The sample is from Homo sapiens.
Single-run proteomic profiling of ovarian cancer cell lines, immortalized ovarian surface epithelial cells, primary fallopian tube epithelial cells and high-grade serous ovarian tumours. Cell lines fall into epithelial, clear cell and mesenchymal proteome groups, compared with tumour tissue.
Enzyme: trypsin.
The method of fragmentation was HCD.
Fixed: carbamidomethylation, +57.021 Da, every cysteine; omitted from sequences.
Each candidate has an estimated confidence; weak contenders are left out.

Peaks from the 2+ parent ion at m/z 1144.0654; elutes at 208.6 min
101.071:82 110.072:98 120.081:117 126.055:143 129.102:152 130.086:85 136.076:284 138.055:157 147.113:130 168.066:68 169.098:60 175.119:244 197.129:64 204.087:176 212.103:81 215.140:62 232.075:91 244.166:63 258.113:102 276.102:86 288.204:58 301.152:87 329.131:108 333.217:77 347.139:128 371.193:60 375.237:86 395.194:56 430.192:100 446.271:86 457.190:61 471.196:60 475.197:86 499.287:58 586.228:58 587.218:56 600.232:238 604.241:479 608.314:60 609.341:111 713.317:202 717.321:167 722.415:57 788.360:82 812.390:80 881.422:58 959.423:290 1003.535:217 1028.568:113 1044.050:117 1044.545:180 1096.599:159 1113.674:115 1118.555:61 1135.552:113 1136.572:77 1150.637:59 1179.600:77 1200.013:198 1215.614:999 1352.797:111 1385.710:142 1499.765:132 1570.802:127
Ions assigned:
- 175.12: y1 +R
- 288.20: y2 +I
- 375.24: y3 +S
- 446.27: y4 +A
- 609.34: y5 +Y
- 722.42: y6 +L
- 1003.54: y9 +SGH
- 1118.56: y10 +D
- 1215.61: y11 +P
- 608.31: y11++
- 1385.71: y13 +GI
- 1499.77: y14 +N
- 1570.80: y15 +A
- 276.10: b2 +(+43.01)-MT
- 347.14: b3 +A
- 475.20: b4 +Q
- 604.24: b5 +E
- 717.32: b6 +L
- 788.36: b7 +A
- 959.42: b9 +NG
- 329.13: b3-H2O
- 457.19: b4-H2O
- 586.23: b5-H2O
- 587.22: b5-NH3
- 1135.55: prec-NH3++
- 301.15: int(TAQ)
- 371.19: int(QEL)
- 430.19: int(TAQE)
- 101.07: imm(Q)
- 110.07: imm(H)
- 136.08: imm(Y)
First choice: (+43.01)-MTAQELANGIPDSGHLYASIR (confidence 0.99)
Precursor mass error: +4.4 ppm
Order not shown by the fragments: M1-T2, S13-H15